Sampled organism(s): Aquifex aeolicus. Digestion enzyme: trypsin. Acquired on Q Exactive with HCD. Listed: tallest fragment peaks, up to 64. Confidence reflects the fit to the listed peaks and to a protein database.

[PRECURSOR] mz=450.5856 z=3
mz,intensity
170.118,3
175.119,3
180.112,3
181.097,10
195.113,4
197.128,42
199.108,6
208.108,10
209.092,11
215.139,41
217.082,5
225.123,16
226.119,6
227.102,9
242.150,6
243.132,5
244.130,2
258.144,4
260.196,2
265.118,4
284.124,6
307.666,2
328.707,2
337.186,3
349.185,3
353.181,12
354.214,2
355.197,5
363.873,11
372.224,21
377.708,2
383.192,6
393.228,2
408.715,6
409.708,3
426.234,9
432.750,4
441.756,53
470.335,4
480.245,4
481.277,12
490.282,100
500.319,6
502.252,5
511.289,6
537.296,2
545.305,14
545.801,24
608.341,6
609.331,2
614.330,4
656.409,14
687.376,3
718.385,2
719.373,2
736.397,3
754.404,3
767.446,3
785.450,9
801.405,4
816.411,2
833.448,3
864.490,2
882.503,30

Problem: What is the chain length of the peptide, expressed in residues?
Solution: The peptide is 12 residues long.

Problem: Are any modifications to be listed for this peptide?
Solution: No, none.

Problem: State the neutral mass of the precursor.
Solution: Computed: 1348.735 Da. Method: (m/z − 1.00728) × 3.

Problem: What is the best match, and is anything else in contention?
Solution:
  EIQPPEGVKPQK 99%

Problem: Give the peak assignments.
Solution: 490.282 (y9++); 441.756 (y8++); 215.139 (a2); 882.503 (y8); 545.801 (y10-NH3++); 372.224 (y3); 225.123 (b2-H2O); 656.409 (y6); 545.305 (y10-H2O++); 353.181 (b3-H2O); 481.277 (y9-H2O++); 209.092 (internal PE-H2O); 785.450 (y7); 227.102 (internal PE); 500.319 (y4); 199.108 (internal PE-CO); 608.341 (internal PPEGVK); 383.192 (internal PEGV); 242.150 (y4-NH3++); 511.289 (internal PEGVK); 226.119 (internal QP); 284.124 (internal PEG); 243.132 (b2); 355.197 (y3-NH3); 258.144 (y2-NH3); 432.750 (y8-H2O++); 195.113 (internal PP); 480.245 (internal PPEGV); 767.446 (y7-H2O); 864.490 (y8-H2O); 393.228 (y7++); 328.707 (y6++); 354.214 (y3-H2O)

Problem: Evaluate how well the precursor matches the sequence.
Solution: From the calculated m/z, 450.5856, an error of -0.1 ppm follows.

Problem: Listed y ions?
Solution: y3, y4, y6, y7, y8 and y9.

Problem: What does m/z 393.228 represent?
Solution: m/z 393.228 is identified as y7++, representing the last 7 residues (EGVKPQK), charge 2+.

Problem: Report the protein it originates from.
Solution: Biotin carboxyl carrier protein of acetyl-CoA carboxylase (accB, O67375), residues 38 to 49.